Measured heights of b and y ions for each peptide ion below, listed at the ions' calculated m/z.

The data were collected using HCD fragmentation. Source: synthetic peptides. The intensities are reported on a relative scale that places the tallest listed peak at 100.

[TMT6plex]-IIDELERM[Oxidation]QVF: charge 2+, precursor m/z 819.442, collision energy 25
343.254	23	b1
456.338	11	b2
549.821	10	b7++
571.365	50	b3
623.339	8	b8++
687.368	19	b9++
696.350	9	y5
700.408	11	b4
736.903	100	b10++
813.492	7	b5
825.392	3	y6
938.476	6	y7
942.535	13	b6
1067.519	24	y8
1098.636	4	b7
1182.546	7	y9
1295.630	10	y10

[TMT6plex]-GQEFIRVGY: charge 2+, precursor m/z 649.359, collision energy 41
182.081	13	y1
239.103	14	y2
287.192	11	b1
338.171	2	y3
415.250	24	b2
480.777	25	b6++
494.272	10	y4
544.293	97	b3
558.822	1	b8++
607.356	7	y5
691.361	100	b4
754.425	21	y6
804.445	24	b5
883.467	9	y7
1011.526	5	y8

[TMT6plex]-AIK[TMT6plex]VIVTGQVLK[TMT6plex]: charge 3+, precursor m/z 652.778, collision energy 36
301.207	12	b1
376.276	44	y1
386.278	21	b3++
414.291	9	b2
435.812	59	b4++
489.360	52	y2
492.355	100	b5++
541.889	71	b6++
588.428	28	y3
592.413	34	b7++
620.923	20	b8++
684.953	56	b9++
716.487	14	y4
734.487	26	b10++
771.549	5	b3
772.021	10	y10++
773.508	35	y5
791.029	10	b11++
828.563	12	y11++
870.618	7	b4
874.556	51	y6
973.624	34	y7
983.702	10	b5
1082.770	8	b6
1086.708	16	y8
1183.818	3	b7
1185.777	7	y9
1240.839	4	b8
1368.898	5	b9
1467.966	3	b10

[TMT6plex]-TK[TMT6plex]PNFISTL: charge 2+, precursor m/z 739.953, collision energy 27
233.150	5	y2
320.182	2	y3
331.218	3	b1
450.289	4	b4++
523.824	29	b5++
580.366	100	b6++
623.882	64	b7++
674.405	60	b8++
688.476	9	b2
791.430	6	y7
1046.640	2	b5
1148.688	2	y8
1159.724	5	b6
1246.756	3	b7

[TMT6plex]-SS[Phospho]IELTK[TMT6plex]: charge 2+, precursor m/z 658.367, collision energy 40
317.202	89	b1
376.276	100	y1
477.323	92	y2
484.201	17	b2
590.407	77	y3
719.450	71	y4
726.327	25	b4
832.534	47	y5

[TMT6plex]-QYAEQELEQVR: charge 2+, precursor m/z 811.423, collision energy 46
175.119	88	y1
274.187	12	y2
358.229	100	b1
402.246	26	y3
521.292	66	b2
531.289	9	y4
592.329	59	b3
644.373	17	y5
721.372	57	b4
773.415	5	y6
849.430	34	b5
901.474	8	y7
978.473	26	b6
1030.516	3	y8
1091.557	3	b7
1101.553	8	y9
1220.600	2	b8
1264.617	5	y10

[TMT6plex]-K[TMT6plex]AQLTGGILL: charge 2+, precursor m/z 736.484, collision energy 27
245.186	6	y2
500.831	7	b5++
529.342	4	b6++
557.853	19	b7++
587.428	1	b1
614.395	92	b8++
670.937	100	b9++
786.524	1	b3
899.608	2	b4
1000.656	1	b5
1114.698	1	b7
1227.782	3	b8

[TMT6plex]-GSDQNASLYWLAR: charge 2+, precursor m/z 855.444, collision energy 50
175.119	62	y1
246.156	11	y2
287.192	25	b1
359.240	6	y3
374.224	21	b2
489.251	100	b3
545.319	3	y4
617.309	47	b4
708.383	3	y5
731.352	45	b5
802.389	22	b6
889.421	19	b7
1002.505	3	b8

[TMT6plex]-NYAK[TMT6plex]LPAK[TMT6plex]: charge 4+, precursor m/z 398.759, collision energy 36
272.686	15	y3++
376.276	46	y1
447.313	38	y2
468.289	77	b4++
507.276	50	b2
507.857	7	y5++
524.831	4	b5++
543.376	11	y6++
544.366	100	y3
578.314	6	b3
657.450	8	y4

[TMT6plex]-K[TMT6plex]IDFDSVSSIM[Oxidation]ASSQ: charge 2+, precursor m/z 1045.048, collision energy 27
147.076	19	y1
234.108	13	y2
321.140	8	y3
392.178	11	y4
539.213	27	y5
587.428	9	b1
632.371	8	b7++
652.297	7	y6
675.887	9	b8++
700.512	5	b2
719.403	36	b9++
739.329	6	y7
775.945	44	b10++
815.539	31	b3
826.361	10	y8
849.463	100	b11++
884.981	94	b12++
928.497	66	b13++
962.608	2	b4
972.013	34	b14++
1077.635	26	b5
1164.667	6	b6
1263.735	22	b7
1274.557	3	y12
1350.767	12	b8
1437.799	7	b9
1550.883	12	b10
1697.918	4	b11

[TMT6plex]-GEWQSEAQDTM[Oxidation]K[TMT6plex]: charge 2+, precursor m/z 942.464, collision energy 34
287.192	20	b1
376.276	63	y1
416.234	100	b2
523.311	10	y2
602.314	46	b3
624.359	49	y3
730.372	70	b4
739.386	11	y4
817.404	27	b5
867.444	13	y5
938.481	19	y6
946.447	58	b6
1017.484	30	b7
1067.524	5	y7
1145.542	25	b8
1154.556	11	y8
1260.569	75	b9
1282.615	5	y9
1361.617	13	b10
1468.694	6	y10

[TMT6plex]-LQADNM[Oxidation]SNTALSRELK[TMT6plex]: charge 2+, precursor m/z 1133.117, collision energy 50
343.254	100	b1
376.276	46	y1
471.313	69	b2
489.360	27	y2
542.350	13	b3
618.402	14	y3
657.377	52	b4
771.420	24	b5
774.503	6	y4
861.536	5	y5
1045.657	11	y7
1260.747	7	y9

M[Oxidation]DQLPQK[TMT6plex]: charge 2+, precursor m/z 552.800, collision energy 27
263.070	8	b2
357.739	1	y4++
376.276	5	y1
391.128	39	b3
504.212	27	b4
504.334	3	y2
601.387	100	y3
714.471	9	y4
842.530	1	y5

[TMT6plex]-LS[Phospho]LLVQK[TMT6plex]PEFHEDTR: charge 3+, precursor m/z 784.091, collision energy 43
175.119	15	y1
276.167	100	y2
343.254	15	b1
391.194	5	y3
510.253	1	b2
520.236	2	y4
657.295	3	y5
694.362	2	y9++
736.421	2	b4
758.391	1	y10++
804.363	5	y6
921.010	1	y13++
1030.459	13	y8